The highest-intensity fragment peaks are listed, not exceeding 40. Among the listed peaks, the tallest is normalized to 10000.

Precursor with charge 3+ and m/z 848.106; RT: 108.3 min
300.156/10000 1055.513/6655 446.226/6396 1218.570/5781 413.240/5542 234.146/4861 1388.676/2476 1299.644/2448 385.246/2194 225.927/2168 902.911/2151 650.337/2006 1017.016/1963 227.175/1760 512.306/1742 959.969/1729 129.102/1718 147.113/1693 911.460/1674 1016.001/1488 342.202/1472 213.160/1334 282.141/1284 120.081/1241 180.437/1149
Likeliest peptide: ADLLVLLSDVDGLYSGPPRDPDSK [90%]
Mods: none | Cleavages seen: 11 of 23 | Precursor neutral mass: 2541.296 Da | Order taken from the database: A1-L3, S8-D11, G12-L13, S15-G16, P17-D20, P21-D22
Marked peaks:
300.156/10000 [b3] 1055.513/6655 [y10] 446.226/6396 [y4] 1218.570/5781 [y11] 413.240/5542 [b4] 234.146/4861 [y2] 1388.676/2476 [y13] 1299.644/2448 [unassigned] 385.246/2194 [a4] 225.927/2168 [unassigned] 902.911/2151 [y17^2] 650.337/2006 [unassigned] 1017.016/1963 [unassigned] 227.175/1760 [internal-LL] 512.306/1742 [b5] 959.969/1729 [unassigned] 129.102/1718 [y1-H2O] 147.113/1693 [y1] 911.460/1674 [y8] 1016.001/1488 [y19^2] 342.202/1472 [internal-DLL] 213.160/1334 [internal-LV] 282.141/1284 [b3-H2O] 120.081/1241 [unassigned] 180.437/1149 [unassigned]

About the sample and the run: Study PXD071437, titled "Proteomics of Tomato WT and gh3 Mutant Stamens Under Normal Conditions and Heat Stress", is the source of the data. The biological source of the sample is Solanum lycopersicum. Recorded for this sample: strain: Micro-Tom; material: stamens from 10 mm floral buds. Protein digestion was performed with trypsin. Instrument of acquisition: Q Exactive.